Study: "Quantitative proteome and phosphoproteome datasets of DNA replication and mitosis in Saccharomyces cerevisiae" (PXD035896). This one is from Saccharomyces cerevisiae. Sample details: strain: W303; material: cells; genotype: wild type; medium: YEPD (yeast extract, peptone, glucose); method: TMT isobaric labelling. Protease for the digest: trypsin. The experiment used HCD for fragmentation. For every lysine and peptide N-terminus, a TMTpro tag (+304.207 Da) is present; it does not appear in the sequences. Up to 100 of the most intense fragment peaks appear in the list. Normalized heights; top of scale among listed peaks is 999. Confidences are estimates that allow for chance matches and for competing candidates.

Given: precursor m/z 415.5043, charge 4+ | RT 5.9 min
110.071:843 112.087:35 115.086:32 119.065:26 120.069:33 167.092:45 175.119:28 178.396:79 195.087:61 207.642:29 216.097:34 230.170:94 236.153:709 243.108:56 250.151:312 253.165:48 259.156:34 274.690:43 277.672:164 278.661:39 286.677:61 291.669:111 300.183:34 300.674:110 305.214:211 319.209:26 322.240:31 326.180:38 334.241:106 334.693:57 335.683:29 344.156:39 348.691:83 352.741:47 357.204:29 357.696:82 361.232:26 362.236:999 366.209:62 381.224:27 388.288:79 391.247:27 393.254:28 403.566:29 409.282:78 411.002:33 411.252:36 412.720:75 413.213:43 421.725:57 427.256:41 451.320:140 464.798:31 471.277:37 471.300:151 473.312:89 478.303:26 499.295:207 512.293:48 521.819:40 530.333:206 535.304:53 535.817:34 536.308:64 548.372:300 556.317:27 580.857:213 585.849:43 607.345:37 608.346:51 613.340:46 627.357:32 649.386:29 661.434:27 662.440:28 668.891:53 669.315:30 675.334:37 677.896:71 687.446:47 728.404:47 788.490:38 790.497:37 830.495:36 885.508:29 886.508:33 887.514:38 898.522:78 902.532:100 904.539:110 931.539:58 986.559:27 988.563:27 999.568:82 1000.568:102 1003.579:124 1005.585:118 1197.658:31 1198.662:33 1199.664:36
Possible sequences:
* GHTNQLRPK (confident)
Modified residues: only the fixed ones
Calculated monoisotopic mass: 1657.9873 Da
Precursor mass error: +0.5 ppm
Intensity explained: 56%
Bonds covered: 8 of 8
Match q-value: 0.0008
From protein: Ubiquitin-ribosomal protein eL40A fusion protein (RPL40A, P0CH08)
Species: Saccharomyces cerevisiae
Residues the ladder does not order: none
Peak identities:
  110.071 imm(H)
  112.087 imm(R-NH3)
  216.097 int(TN)
  243.108 int(NQ)
  250.151 b2++
  274.690 y2++
  291.669 b3-H2O++
  300.674 b3++
  305.214 whole tag
  334.241 a1+
  344.156 int(TNQ)
  348.691 b4-H2O++
  352.741 y3++
  357.696 b4++
  362.236 b1+
  403.566 b8+++
  409.282 y4++
  411.002 p-H2O++++
  411.252 p-NH3++++
  412.720 b5-H2O++
  413.213 b5-NH3++
  421.725 b5++
  451.320 y1+
  464.798 y5-NH3++
  471.300 a2+
  473.312 y5++
  499.295 b2+
  512.293 int(NQLR)
  521.819 y6-NH3++
  530.333 y6++
  548.372 y2+
  556.317 b7++
  580.857 y7++
  649.386 y8++
  687.446 y3-NH3+